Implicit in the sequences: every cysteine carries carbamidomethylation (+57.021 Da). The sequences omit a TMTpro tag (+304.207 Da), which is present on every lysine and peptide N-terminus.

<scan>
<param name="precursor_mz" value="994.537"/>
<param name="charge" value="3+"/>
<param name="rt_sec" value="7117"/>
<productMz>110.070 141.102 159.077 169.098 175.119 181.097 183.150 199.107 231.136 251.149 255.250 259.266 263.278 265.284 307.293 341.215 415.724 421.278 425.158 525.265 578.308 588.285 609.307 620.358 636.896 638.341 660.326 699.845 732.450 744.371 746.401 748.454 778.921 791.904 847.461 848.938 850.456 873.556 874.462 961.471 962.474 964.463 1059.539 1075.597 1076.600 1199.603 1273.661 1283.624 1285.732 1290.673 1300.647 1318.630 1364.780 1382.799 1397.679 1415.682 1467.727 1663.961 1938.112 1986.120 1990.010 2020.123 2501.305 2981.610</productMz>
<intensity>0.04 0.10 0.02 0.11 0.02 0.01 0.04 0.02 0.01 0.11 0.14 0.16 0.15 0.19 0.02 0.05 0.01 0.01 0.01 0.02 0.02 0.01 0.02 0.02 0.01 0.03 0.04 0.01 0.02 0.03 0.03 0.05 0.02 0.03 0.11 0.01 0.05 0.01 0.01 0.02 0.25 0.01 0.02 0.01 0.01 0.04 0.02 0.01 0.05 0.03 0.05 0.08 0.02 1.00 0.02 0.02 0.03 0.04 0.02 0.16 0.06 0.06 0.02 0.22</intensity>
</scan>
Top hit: DTGPATDPTGTPALPPLGATNLHPIPR 99%
Modified residues: only the fixed ones | Elemental formula: C126[13C]7H214N34[15N]2O41 | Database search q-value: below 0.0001 | Organism: Cricetulus griseus | Neutral mass: 2980.589 Da
Fragment assignments:
- 110.070: imm(H)
- 141.102: internal PA-CO
- 159.077: internal TG
- 169.098: internal PA
- 175.119: y1
- 181.097: internal PT-H2O
- 199.107: internal PT
- 251.149: internal LH
- 421.278: internal LPPL
- 525.265: internal PTGTPA
- 578.308: b3
- 732.450: y6
- 746.401: b5
- 847.461: b6
- 962.474: b7
- 1059.539: b8
- 1075.597: y10
- 1076.600: y10 iso1
- 1199.603: b10-H2O
- 1285.732: y12
- 1290.673: b24-NH3++
- 1300.647: b11-H2O
- 1318.630: b11
- 1364.780: y13-H2O
- 1382.799: y13
- 1397.679: b12-H2O
- 1415.682: b12
- 1663.961: y16
- 2020.123: y20
- 2981.610: p

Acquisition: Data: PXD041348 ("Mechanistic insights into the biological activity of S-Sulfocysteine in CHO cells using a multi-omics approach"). Sample origin: Cricetulus griseus. Recorded for this sample: run type: fraction series; strain: CHO-K1 GS; material: cells; extract: tryptic peptides, high pH reversed-phase fraction; fraction: fraction 3. Protein cleavage by trypsin. MS/MS acquired on timsTOF Pro.